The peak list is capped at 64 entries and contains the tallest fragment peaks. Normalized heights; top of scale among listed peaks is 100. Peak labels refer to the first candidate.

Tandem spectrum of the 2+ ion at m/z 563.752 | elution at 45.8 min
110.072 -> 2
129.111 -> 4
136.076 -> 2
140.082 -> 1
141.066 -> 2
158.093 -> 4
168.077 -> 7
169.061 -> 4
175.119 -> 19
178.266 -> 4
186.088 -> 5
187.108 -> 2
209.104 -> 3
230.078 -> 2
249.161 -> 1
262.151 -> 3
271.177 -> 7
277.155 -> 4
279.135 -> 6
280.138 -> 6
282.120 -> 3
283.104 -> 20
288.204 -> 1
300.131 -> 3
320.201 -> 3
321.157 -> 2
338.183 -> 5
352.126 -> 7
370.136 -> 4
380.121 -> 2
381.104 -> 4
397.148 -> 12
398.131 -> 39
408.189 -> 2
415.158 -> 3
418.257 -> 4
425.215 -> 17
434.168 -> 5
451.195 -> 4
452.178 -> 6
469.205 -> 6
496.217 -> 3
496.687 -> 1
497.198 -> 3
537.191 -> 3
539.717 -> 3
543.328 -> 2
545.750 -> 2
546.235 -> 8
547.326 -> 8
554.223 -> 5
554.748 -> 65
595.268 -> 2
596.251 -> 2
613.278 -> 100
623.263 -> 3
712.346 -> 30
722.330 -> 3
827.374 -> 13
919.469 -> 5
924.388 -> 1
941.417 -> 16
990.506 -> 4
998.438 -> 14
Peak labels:
613.278  y5
554.748  parent-H2O^2
398.131  b4-NH3
712.346  y6
283.104  b3-NH3
175.119  y1
425.215  y3
941.417  y8
998.438  y9
827.374  y7
397.148  b4-H2O
168.077  b2-H2O
338.183  y2
554.223  b6-NH3
186.088  b2
169.061  b2-NH3
158.093  a2
282.120  b3-H2O
496.217  b5-H2O
497.198  b5-NH3
300.131  b3
415.158  b4
230.078  int. ND
321.157  y2-NH3
408.189  y3-NH3
596.251  y5-NH3
136.076  imm(Y)
595.268  y5-H2O
924.388  y8-NH3
Suggested sequence: QGNDVGMSYR [99%]
Elemental formula: C45H71N15O17S | Backbone bonds with an ion: 8 of 9 | Species: Rhizobium etli | Observed mass: 1125.489 Da | Stretches of unproven order: G6-M7

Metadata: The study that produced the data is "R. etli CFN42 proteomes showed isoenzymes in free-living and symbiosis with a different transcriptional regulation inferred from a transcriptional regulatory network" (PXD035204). Sample origin: Rhizobium etli CFN 42. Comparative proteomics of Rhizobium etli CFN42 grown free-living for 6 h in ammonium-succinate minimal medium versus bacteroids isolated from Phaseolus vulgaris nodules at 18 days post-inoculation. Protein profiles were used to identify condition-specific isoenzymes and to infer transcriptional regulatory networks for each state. Sample details: strain: CFN42; material: free-living cells; setting: free-living culture; time: 6 h growth; medium: minimal medium with ammonium chloride and succinate. Peptides were produced with trypsin as the protease. Recorded with HCD fragmentation (instrument: LTQ).